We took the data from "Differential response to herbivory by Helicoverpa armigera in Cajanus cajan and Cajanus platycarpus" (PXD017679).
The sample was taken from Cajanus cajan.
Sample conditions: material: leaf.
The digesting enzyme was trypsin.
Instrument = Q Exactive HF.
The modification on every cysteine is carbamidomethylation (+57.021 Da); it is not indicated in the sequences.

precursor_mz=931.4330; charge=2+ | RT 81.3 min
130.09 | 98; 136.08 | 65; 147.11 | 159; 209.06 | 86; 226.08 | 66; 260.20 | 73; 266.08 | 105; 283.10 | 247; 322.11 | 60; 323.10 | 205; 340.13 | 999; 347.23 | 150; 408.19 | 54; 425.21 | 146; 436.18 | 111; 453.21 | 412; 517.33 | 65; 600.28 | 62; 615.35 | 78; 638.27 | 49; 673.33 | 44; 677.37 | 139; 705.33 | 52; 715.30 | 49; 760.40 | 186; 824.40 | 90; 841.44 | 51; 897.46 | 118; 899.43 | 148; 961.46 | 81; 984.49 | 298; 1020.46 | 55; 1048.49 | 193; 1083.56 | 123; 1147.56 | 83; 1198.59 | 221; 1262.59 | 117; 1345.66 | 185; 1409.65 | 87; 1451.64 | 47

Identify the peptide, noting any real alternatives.
#1 (-17.03)-QNGGLFDVSHM(+15.99)CGLSLK (confidence 99%)

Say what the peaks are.
* 340.13 = b4
* 453.21 = b5
* 984.49 = y9-CH4SO
* 283.10 = b3
* 1198.59 = y11-CH4SO
* 323.10 = b4-NH3
* 1048.49 = y9
* 760.40 = y7-CH4SO
* 1345.66 = y12-CH4SO
* 147.11 = y1
* 347.23 = y3
* 899.43 = p-CH4SO++
* 425.21 = a5
* 677.37 = y6
* 1083.56 = y10-CH4SO
* 897.46 = y8-CH4SO
* 1262.59 = y11
* 436.18 = b5-NH3
* 266.08 = b3-NH3
* 130.09 = y1-NH3
* 824.40 = y7
* 1409.65 = y12
* 209.06 = b2-NH3
* 1147.56 = y10
* 961.46 = y8
* 260.20 = y2
* 226.08 = b2
* 517.33 = y5
* 600.28 = b6
* 322.11 = b4-H2O
* 1020.46 = b10-H2O
* 705.33 = y12++
* 715.30 = b7
* 1451.64 = b14-CH4SO
* 673.33 = y12-CH4SO++

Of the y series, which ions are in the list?
y1, y2, y3, y5, y6, y7, y8, y9, y10, y11 and y12.

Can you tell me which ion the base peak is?
Peak at m/z 340.13, assigned b4: the first 4 residues (QNGG), charge 1+.

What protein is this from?
Aminomethyltransferase (KK1_004552, A0A151STU4), residues 76 to 92.

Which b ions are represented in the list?
b2, b3, b4, b5, b6 and b7.